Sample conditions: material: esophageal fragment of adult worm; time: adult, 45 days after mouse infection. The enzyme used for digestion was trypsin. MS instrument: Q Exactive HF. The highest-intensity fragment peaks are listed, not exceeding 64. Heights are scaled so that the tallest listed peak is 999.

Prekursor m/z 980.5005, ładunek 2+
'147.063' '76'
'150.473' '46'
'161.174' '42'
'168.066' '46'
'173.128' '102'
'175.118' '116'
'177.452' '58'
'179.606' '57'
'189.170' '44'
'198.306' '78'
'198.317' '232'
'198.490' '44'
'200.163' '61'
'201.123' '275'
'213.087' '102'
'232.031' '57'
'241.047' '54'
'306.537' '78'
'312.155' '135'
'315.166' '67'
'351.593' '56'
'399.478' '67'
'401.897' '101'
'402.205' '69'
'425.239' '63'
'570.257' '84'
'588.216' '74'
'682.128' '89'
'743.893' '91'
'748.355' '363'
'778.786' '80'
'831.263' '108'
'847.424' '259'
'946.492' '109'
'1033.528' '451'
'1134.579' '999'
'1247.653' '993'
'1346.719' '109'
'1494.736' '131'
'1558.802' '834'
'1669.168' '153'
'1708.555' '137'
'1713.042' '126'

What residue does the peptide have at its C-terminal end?
Arginine, symbol R.

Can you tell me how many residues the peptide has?
Its length is 18 residues.

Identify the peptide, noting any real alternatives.
SLNSPDVLTSVVSQQTER
Match confidence: very strong

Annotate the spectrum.
a2 173.128, y1 175.118, b2 201.123, internal PD 213.087, internal PDV 312.155, b3 315.166, internal PDVL 425.239, y6 748.355, y7 847.424, y8 946.492, y9 1033.528, y10 1134.579, y11 1247.653, y12 1346.719, y14 1558.802

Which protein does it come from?
Exocyst complex component Sec8 (A0A3Q0KDL3), residues 727 to 744.

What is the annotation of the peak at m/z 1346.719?
mz=1346.719; ion=y12; description=the last 12 residues (VLTSVVSQQTER), charge 1+

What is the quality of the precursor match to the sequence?
The mass error is -2.3 ppm, as the calculated m/z is 980.5027.

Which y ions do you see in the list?
y1, y6, y7, y8, y9, y10, y11, y12 and y14.